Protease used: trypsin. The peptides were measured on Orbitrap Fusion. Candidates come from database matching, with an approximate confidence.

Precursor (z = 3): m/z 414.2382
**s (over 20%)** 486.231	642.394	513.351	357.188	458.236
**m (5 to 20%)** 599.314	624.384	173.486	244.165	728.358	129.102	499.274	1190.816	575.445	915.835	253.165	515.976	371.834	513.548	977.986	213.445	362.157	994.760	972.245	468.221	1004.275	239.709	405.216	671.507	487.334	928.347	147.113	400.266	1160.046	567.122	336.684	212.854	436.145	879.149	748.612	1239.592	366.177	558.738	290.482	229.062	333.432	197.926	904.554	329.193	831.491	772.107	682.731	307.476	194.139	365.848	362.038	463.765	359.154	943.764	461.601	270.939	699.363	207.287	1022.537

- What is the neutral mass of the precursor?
  Neutral mass: 1239.693 Da; formula: (m/z − 1.00728) × 3.

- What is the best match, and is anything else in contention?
  RAEELELRPK
Match confidence: almost certain, 99%

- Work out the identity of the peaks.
  129.102 → y1-H2O
147.113 → y1
244.165 → y2
329.193 → a3
357.188 → b3
400.266 → y3
458.236 → a4
468.221 → b4-H2O
486.231 → b4
499.274 → b8²⁺
513.351 → y4
599.314 → b5
624.384 → y5-H2O
642.394 → y5
728.358 → b6

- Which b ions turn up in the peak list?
  b3, b4, b5, b6 and b8.

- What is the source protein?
  Uncharacterized protein (CHLRE_10g439900v5, A0A2K3DAF7), residues 831 to 840.